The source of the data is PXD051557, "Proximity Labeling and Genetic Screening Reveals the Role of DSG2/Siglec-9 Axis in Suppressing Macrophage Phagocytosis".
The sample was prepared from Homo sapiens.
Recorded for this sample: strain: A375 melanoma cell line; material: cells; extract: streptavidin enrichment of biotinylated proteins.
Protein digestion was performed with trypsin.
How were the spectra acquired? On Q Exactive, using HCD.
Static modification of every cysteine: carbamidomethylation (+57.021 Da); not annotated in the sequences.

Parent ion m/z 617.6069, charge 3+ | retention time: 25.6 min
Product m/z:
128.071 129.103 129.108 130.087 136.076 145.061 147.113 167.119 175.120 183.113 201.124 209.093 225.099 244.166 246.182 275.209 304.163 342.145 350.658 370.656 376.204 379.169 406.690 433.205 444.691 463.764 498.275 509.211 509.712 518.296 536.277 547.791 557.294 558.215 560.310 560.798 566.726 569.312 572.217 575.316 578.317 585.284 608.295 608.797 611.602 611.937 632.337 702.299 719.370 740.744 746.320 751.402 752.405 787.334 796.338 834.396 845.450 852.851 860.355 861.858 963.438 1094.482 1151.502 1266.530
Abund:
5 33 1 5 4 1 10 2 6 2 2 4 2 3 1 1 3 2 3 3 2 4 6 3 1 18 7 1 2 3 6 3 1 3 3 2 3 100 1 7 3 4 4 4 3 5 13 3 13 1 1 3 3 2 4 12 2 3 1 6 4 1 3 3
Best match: KMTSHN(deam)GMEDSGGGGTGVK (0.99)
Modifications: deamidation on N6; Formula: C72H119N23O30S2; Calculated mass: 1849.7935 Da; Matched intensity: 43%; Bond coverage: 14 of 18; Protein: Chromodomain-helicase-DNA-binding protein 6 (CHD6, Q8TD26); Organism: Homo sapiens; Order not shown by the fragments: T3-S4, G14-G17
Explained peaks: y1-18 (129.103), y1-17 (130.087), y1 (147.113), y2 (246.182), b6-17^2+ (342.145), b6^2+ (350.658), b7-17^2+ (370.656), b7^2+ (379.169), b8^2+ (444.691), b9^2+ (509.211), y6 (518.296), b10-17^2+ (558.215), b10^2+ (566.726), y7 (575.316), b5 (585.284), precursor-18^3+ (611.602), precursor-17^3+ (611.937), y8 (632.337), y15^2+ (702.299), y9 (719.370), y17-18^2+ (787.334), y17^2+ (796.338), y10 (834.396), b18^2+ (852.851), y18^2+ (861.858), y11 (963.438), y12 (1094.482), y13 (1151.502), y14 (1266.530)